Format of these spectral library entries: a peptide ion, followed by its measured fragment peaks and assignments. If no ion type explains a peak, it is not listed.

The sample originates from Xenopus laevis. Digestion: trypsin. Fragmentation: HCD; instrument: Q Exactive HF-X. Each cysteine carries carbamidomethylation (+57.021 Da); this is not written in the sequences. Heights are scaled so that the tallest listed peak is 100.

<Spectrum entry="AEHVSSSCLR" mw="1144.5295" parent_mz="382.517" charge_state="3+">
<m_z>102.0551 110.0716 133.0431 173.0921 175.1190 209.1397 224.6201 237.1343 249.0983 267.1086 271.1761 288.2032 320.1353 338.1456 431.2072 437.2144 448.2335 506.2374 517.2540 524.2481 535.2659 593.2681 622.2969 709.3295 808.4014</m_z>
<intensity>12 57 30 17 66 21 11 21 23 32 11 87 16 70 15 25 100 15 12 16 65 11 25 26 12</intensity>
<ion>"imm E" "imm H" "imm C(cam)" "a2" "y1" "HV-CO internal" "y3²⁺" "HV internal" "EH-H2O internal" "EH internal" "y2-NH3" "y2" "b3-H2O" "b3" "y3-NH3" "b4" "y3" "b5-H2O" "y4-H2O" "b5" "y4" "b6-H2O" "y5" "y6" "y7"</ion>
</Spectrum>
Probability: 99%

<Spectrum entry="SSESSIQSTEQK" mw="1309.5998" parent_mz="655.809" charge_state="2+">
<m_z>102.0555 129.1028 147.0767 147.1131 157.0611 171.0768 175.0718 189.0876 199.0717 217.0827 257.1610 258.1089 258.1454 275.1717 286.1039 304.1144 373.1361 386.2035 391.1459 404.2157 460.1674 505.2626 573.2518 592.2949 702.3445 703.3276 720.3531 833.4375 920.4697 989.4889 1007.5024 1136.5475</m_z>
<intensity>74 17 56 21 49 11 62 15 32 23 10 12 29 31 76 33 17 20 10 15 17 29 9 95 22 51 88 57 63 11 100 29</intensity>
<ion>"imm E" "y1-H2O" "a2" "y1" "b2-H2O" "ST-H2O internal" "b2" "ST internal" "SE-H2O internal" "SE internal" "y2-H2O" "EQ internal" "y2-NH3" "y2" "b3-H2O" "b3" "b4-H2O" "y3-H2O" "b4" "y3" "b5-H2O" "y4" "b6-H2O" "y5" "y6-H2O" "y6-NH3" "y6" "y7" "y8" "y9-H2O" "y9" "y10"</ion>
</Spectrum>
Probability: 99%